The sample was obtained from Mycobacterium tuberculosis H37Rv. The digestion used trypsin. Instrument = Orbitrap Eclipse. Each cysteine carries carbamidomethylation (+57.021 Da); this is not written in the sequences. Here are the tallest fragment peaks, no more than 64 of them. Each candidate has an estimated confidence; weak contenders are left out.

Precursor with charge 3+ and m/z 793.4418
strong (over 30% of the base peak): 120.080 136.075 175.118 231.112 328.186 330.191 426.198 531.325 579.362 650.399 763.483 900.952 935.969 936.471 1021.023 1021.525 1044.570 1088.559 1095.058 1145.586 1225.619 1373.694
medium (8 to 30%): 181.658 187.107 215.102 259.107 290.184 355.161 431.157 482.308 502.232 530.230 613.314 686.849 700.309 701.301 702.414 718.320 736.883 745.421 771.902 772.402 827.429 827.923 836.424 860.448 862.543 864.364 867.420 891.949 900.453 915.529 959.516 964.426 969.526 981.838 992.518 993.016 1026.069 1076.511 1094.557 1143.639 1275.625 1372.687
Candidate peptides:
- DVLLDVADRYDLQVLAPPIPR (99%)
Mods: none | Chemical formula: C108H176N28O32 | Share of listed intensity explained: 26% | Bonds covered: 10 of 20 | Protein: Possible SOJ/para-related protein (Rv3213c, O05853) | Taxon: Mycobacterium tuberculosis | Order taken from the database: D1-V2, D5-D11, L12-Q13, P18-P20
Ion assignments: 175.12: y1+ | 482.31: y4+ | 579.36: y5+ | 290.18: y5++ | 650.40: y6+ | 763.48: y7+ | 862.54: y8+ | 969.53: y17++ | 1026.07: y18++ | 215.10: b2+ | 328.19: b3+ | 1275.63: b11+ | 187.11: a2+ | 136.08: imm. Y